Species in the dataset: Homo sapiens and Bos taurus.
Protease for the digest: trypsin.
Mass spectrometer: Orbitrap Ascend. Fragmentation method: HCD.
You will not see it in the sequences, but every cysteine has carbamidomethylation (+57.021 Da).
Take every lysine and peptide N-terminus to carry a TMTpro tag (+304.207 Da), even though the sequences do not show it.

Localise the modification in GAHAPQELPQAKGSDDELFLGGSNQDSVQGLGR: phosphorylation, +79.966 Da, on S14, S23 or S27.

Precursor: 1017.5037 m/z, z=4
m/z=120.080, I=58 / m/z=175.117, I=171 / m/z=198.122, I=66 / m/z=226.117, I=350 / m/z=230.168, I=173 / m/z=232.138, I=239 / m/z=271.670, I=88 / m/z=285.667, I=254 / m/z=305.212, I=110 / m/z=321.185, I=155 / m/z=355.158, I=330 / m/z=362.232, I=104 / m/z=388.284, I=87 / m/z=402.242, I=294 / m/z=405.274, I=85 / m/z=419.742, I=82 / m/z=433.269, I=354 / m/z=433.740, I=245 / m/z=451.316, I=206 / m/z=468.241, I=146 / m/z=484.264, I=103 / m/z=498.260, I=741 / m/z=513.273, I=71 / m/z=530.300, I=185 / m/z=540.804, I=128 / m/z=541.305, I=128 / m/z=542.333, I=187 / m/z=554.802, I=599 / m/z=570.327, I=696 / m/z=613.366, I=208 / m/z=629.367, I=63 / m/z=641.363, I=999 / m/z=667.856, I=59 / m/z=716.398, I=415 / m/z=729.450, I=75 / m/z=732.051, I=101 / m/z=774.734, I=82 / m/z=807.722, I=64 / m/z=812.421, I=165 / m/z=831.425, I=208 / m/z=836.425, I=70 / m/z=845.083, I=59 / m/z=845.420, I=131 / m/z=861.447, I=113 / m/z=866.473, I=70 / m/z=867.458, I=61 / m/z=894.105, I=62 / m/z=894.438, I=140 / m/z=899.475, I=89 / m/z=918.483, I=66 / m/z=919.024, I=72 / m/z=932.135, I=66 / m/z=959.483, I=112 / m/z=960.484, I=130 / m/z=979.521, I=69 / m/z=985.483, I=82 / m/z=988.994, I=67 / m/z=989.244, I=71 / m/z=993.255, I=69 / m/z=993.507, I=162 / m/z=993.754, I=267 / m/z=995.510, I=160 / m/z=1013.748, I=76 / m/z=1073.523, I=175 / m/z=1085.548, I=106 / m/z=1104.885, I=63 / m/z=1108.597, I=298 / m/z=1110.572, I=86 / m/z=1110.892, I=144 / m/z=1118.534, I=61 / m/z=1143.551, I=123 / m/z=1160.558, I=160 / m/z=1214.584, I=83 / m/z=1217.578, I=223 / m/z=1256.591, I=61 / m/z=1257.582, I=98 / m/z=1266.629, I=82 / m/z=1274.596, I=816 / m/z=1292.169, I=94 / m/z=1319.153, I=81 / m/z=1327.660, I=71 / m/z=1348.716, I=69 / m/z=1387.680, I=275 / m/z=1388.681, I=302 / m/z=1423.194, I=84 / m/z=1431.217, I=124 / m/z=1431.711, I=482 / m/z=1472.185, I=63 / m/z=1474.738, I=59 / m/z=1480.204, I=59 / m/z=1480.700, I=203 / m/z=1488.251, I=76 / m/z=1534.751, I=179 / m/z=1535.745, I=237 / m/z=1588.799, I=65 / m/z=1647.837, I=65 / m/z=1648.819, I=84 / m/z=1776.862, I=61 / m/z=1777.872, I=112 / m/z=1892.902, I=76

The evidence from y12 at 1217.578, y13 at 1274.596 and y14 at 1387.680 fits S14 and not S23. y7 at 716.398, y13 at 1274.596 and y14 at 1387.680 can be explained by S14 but not by S27. The modification resides on S14; written in full, GAHAPQELPQAKGS(ph)DDELFLGGSNQDSVQGLGR.

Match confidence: 0.99
Annotated peaks:
641.36 b4
1274.60 y13
498.26 b7++
570.33 b3
554.80 b8++
716.40 y7
433.27 b2
226.12 PQ internal
355.16 PQE internal
1388.68 b20-NH3++
1108.60 b8
402.24 y4
1387.68 y14
285.67 b3++
433.74 b6++
232.14 y2
1535.75 y15 isotope
1217.58 y12
613.37 a4
831.43 y8
542.33 a3
530.30 y5
1534.75 y15
1073.52 y10
175.12 y1
995.51 b7
1160.56 y11
321.19 b4++
468.24 PQEL internal
894.44 b19+++ isotope
845.42 b18+++ isotope
960.48 y9 isotope
1431.22 y25-H3PO4++
1777.87 y17 isotope
959.48 y9
305.21 intact tag
362.23 b1
405.27 a2
729.45 PQAK internal
919.02 b12++
513.27 y5-NH3
866.47 b6
198.12 PQ-CO internal
1647.84 y16
629.37 y6
894.11 b19+++
1776.86 y17
1256.59 y13-H2O
1480.20 y25++
845.08 b18+++
120.08 imm(F)